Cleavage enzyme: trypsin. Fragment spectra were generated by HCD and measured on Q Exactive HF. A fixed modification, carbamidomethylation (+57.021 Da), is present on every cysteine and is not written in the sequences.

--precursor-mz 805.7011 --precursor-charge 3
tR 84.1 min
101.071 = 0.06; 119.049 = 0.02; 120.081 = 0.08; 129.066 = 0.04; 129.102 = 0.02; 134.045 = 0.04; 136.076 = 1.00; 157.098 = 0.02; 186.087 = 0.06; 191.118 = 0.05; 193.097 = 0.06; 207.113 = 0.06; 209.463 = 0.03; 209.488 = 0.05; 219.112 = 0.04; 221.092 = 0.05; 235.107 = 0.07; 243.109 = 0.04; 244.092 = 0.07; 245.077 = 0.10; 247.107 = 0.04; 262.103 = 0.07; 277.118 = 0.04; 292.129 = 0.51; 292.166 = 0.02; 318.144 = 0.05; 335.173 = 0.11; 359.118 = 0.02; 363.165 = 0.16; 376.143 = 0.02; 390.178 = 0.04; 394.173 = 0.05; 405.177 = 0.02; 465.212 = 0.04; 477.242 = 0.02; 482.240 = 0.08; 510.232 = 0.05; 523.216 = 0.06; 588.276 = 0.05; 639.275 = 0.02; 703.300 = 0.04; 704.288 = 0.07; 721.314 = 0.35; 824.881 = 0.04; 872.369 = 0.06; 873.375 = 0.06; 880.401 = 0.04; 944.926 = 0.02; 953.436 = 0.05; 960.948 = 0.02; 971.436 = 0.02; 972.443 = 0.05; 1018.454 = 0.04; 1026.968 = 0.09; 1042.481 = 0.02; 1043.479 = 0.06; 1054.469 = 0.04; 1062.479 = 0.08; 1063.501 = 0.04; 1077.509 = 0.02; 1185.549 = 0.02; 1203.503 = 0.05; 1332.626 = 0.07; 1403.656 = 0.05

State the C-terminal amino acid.
Aspartate, symbol D.

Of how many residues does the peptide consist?
22 residues.

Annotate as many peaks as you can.
134.045,y1+ +D
262.103,y2+ +Q
376.143,y4+ +GG
523.216,y5+ +F
721.314,y7+ +PT
1077.509,y10+ +KEV
824.881,y15++
953.436,y17++ +EQ
1026.968,y18++ +F
1062.479,y19++ +A
129.066,b2+ +AG
292.129,b3+ +Y
363.165,b4+ +A
510.232,b5+ +F
639.275,b6+ +E
244.092,y2-H2O+
245.077,y2-NH3+
359.118,y4-NH3+
703.300,y7-H2O+
704.288,y7-NH3+
880.401,y16-NH3++
944.926,y17-NH3++
1018.454,y18-NH3++
101.071,a2+
335.173,a4+
482.240,a5+
186.087,int. GQ
191.118,int. AF-CO
193.097,int. GY-CO
207.113,int. YA-CO
219.112,int. AF
221.092,int. GY
235.107,int. YA
243.109,int. GGQ
277.118,int. FE
390.178,int. FGGQ
405.177,int. FEQ
588.276,int. PTFGGQ
120.081,immonium F
136.076,immonium Y

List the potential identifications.
AGYAFEQATDFHKEVPTFGGQD
Confidence: 99%

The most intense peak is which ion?
The ion immonium Y accounts for m/z 136.076: the immonium ion of tyrosine.